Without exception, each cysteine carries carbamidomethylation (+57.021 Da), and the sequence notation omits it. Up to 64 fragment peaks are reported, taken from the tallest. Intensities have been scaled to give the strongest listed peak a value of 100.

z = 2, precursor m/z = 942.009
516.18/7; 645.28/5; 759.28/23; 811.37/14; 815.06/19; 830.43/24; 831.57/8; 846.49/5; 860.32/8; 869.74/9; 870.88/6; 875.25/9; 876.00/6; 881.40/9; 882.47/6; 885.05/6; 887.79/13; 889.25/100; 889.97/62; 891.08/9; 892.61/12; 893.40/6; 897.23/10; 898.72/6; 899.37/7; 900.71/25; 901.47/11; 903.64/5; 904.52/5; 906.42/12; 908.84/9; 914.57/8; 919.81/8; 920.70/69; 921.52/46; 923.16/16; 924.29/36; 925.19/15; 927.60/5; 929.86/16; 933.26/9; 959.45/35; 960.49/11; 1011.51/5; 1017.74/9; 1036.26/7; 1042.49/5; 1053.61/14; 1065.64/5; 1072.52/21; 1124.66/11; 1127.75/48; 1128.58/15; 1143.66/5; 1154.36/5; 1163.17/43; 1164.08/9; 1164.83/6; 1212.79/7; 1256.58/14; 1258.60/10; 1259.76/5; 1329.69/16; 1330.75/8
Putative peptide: ILLDVADALEANEDLIR, probability 0.99
Mods: none | Monoisotopic mass: 1882.0048 Da | Intensity explained: 29% | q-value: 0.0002 | Observed mass: 1882.003 Da
Marked peaks: 516.18 y4 | 645.28 y5 | 759.28 y6 | 811.37 b8 | 830.43 y7 | 831.57 y7 isotope | 906.42 b9-H2O | 924.29 b9 | 925.19 b9 isotope | 933.26 precursor-H2O^2+ | 959.45 y8 | 960.49 y8 isotope | 1053.61 b10 | 1072.52 y9 | 1124.66 b11 | 1143.66 y10 | 1258.60 y11 | 1259.76 y11 isotope | 1329.69 y12 | 1330.75 y12 isotope

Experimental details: Proteolysis was carried out with trypsin. Note that fragmentation was by CID. Fragments were measured at unit resolution, so match them within 0.5 m/z.